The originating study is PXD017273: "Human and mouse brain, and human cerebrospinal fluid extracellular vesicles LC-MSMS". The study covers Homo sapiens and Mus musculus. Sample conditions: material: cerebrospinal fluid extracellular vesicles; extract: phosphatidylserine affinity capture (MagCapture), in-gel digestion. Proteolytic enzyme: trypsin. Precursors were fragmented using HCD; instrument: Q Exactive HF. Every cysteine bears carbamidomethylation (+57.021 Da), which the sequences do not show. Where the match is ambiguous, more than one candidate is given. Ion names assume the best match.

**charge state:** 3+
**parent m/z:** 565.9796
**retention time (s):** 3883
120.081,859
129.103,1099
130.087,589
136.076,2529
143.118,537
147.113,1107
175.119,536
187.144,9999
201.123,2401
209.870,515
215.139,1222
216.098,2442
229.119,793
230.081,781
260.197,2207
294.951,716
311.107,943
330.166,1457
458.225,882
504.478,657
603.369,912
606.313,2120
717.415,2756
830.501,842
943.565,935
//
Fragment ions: 147.113 = y1 +K, 260.197 = y2 +L, 187.144 = y3^2 +I, 603.369 = y5 +TE, 717.415 = y6 +N, 830.501 = y7 +L, 215.139 = b2 +TI, 330.166 = b3 +D, 606.313 = b5 +IY, 129.103 = y1-H2O, 130.087 = y1-NH3, 201.123 = int(ID-CO), 216.098 = int(NT), 229.119 = int(ID), 311.107 = int(YM[Oxidation]), 458.225 = int(LNTE), 136.076 = Imm-Y
Best candidate: TIDIYM[Oxidation]LLNTEILK (prob. 98%)
Mods: oxidation on M6 | Formula: C77H130N16O24S | Calculated mass: 1694.9165 Da | Explained intensity: 86% | Bonds covered: 9 of 13 | Measured neutral mass: 1694.917 Da | Residues the ladder does not order: T1-I2, I4-Y5, M6-L7, T10-E11